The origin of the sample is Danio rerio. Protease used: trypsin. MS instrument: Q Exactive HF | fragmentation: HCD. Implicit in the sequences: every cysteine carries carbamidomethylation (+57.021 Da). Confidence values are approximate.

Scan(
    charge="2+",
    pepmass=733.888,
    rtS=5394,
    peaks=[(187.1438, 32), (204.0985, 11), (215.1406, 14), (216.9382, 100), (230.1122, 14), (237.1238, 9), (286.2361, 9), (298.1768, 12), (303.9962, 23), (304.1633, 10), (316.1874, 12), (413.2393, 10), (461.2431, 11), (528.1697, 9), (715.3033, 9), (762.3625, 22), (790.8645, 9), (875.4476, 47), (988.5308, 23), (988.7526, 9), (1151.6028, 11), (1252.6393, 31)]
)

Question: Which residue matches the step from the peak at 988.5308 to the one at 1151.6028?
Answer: Observed difference: 163.0720. Matching residue: tyrosine (Y). Residue mass: 163.0633.

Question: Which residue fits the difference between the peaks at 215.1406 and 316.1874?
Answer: The observed gap, 101.0468, agrees with the residue mass of threonine (T), 101.0477.

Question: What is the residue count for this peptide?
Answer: It has 12 residues.

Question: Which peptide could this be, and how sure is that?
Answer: TLTYIITELDER [secure, 99%]

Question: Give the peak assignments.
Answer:
187.14	a2
215.14	b2
298.18	b3-H2O
304.16	y2
316.19	b3
461.24	b4-H2O
762.36	y6
875.45	y7
988.53	y8
1151.60	y9
1252.64	y10

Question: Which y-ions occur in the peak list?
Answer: y2, y6, y7, y8, y9 and y10.

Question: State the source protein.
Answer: V-type proton ATPase subunit D isoform X1 (atp6v1d, A0AC58I272), residues 183 to 194.